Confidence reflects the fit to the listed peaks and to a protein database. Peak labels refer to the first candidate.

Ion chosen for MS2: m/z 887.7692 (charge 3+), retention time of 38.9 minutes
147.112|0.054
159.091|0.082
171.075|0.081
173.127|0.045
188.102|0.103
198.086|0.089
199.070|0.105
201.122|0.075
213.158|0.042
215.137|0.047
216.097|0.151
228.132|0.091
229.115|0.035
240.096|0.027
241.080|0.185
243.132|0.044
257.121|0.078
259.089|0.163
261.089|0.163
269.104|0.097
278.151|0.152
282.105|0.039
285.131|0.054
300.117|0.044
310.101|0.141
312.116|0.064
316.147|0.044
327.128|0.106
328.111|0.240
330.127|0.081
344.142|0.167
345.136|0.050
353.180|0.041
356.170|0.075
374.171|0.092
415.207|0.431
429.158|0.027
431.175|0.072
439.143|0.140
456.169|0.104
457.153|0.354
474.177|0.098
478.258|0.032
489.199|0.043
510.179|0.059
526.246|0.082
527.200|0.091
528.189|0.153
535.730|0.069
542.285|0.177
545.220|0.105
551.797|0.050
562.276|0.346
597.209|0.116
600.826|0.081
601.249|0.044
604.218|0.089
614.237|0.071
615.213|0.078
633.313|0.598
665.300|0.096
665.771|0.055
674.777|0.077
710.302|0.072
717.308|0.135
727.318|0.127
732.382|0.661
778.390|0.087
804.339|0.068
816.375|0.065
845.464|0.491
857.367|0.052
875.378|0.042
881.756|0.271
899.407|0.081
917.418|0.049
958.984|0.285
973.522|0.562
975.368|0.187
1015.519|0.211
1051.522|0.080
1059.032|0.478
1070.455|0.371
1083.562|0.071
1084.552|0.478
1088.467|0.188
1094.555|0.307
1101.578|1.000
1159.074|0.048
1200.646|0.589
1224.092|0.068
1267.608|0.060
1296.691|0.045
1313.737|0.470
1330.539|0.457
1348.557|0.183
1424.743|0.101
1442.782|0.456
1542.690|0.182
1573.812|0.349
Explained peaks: y1 = 147.112 | int(SI-CO) = 173.127 | a2 = 188.102 | b2-H2O = 198.086 | b2-NH3 = 199.070 | int(SI) = 201.122 | int(LV) = 213.158 | int(EL-CO) = 215.137 | b2 = 216.097 | int(VQ) = 228.132 | int(ID) = 229.115 | int(EE-H2O) = 241.080 | int(EL) = 243.132 | int(QQ) = 257.121 | int(EE) = 259.089 | int(ME) = 261.089 | int(HM) = 269.104 | y2 = 278.151 | int(FH) = 285.131 | int(EEA-H2O) = 312.116 | int(SID) = 316.147 | b3-H2O = 327.128 | b3-NH3 = 328.111 | int(EEA) = 330.127 | int(IDD) = 344.142 | b3 = 345.136 | int(AFH) = 356.170 | int(LME) = 374.171 | y3 = 415.207 | int(SIDD) = 431.175 | b4-H2O = 456.169 | b4-NH3 = 457.153 | b4 = 474.177 | int(DLME) = 489.199 | b5-H2O = 527.200 | b5-NH3 = 528.189 | b5 = 545.220 | y4 = 562.276 | y10^2 = 600.826 | b6-H2O = 614.237 | y5 = 633.313 | b7-H2O = 727.318 | y6 = 732.382 | y7 = 845.464 | p-H2O^3 = 881.756 | y16^2 = 958.984 | y8 = 973.522 | y17^2 = 1015.519 | y18^2 = 1059.032 | b10-H2O = 1070.455 | y9-NH3 = 1084.552 | b10 = 1088.467 | y19^2 = 1094.555 | y9 = 1101.578 | y20^2 = 1159.074 | y10 = 1200.646 | y11 = 1313.737 | b12-H2O = 1330.539 | b12 = 1348.557 | y12 = 1442.782 | b14-H2O = 1542.690 | y13 = 1573.812
Peptide candidates:
  QSEEASIDDLMELVQQIVAFHMK - secure, 99%
Molecular formula: C115H185N29O39S2
Calculated monoisotopic mass: 2660.2826 Da
Error: +1.2 ppm
Bond coverage: 19 of 22
Species: Arabidopsis thaliana
Stretches of unproven order: Q1-S2, D8-L10

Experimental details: Source organism: Arabidopsis thaliana. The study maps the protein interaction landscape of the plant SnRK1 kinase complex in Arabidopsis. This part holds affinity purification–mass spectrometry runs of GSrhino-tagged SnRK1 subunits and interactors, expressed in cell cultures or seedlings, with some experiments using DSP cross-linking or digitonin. Protease: trypsin.